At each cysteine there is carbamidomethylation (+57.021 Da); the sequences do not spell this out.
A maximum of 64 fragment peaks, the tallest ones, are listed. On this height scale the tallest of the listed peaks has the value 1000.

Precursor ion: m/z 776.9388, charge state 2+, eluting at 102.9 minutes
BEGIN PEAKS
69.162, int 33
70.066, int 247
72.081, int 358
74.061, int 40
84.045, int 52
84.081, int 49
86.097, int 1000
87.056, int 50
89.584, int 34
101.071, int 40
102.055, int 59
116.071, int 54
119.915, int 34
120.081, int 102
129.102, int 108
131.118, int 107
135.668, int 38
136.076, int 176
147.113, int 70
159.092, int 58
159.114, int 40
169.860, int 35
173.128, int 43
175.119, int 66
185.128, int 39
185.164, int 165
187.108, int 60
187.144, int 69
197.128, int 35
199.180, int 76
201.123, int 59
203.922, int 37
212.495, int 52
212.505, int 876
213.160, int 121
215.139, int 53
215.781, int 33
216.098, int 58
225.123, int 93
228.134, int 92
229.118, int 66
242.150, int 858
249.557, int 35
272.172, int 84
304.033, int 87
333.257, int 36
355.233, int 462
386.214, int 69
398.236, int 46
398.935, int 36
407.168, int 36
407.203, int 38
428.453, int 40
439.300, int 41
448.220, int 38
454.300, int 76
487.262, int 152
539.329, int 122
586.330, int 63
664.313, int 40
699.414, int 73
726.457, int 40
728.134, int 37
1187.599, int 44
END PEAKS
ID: IQIVGDDLLVTNPR - 99%
Modified residues: none; Chemical formula: C68H117N19O22; Monoisotopic mass: 1551.8621 Da; Matched intensity: 58%
Fragment matches: y1 at 175.12, y2 at 272.17, y3 at 386.21, y4 at 487.26, y5 at 586.33, y6 at 699.41, b2 at 242.15, b3 at 355.23, b4 at 454.30, y7-NH3++ at 398.24, b2-NH3 at 225.12, VT-CO internal at 173.13, IV-CO internal at 185.16, VT internal at 201.12, IV internal at 213.16, TN internal at 216.10, DL internal at 229.12, immonium P at 70.07, immonium V at 72.08, immonium T at 74.06, immonium Q-NH3 at 84.05, immonium L/I at 86.10, immonium N at 87.06, immonium Q at 101.07

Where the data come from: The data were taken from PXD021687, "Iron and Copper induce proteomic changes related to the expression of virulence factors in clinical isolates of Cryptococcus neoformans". Sample: Cryptococcus neoformans VNI. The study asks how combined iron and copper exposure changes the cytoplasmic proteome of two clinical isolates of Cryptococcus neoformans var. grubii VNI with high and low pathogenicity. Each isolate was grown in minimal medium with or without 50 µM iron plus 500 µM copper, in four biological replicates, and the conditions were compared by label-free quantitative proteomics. Sample details: strain: clinical isolate 2807 (VNI); material: cytoplasmic protein extract of yeast cells; medium: minimal medium. The proteins had been digested by trypsin. What were the spectra measured on? Q Exactive HF.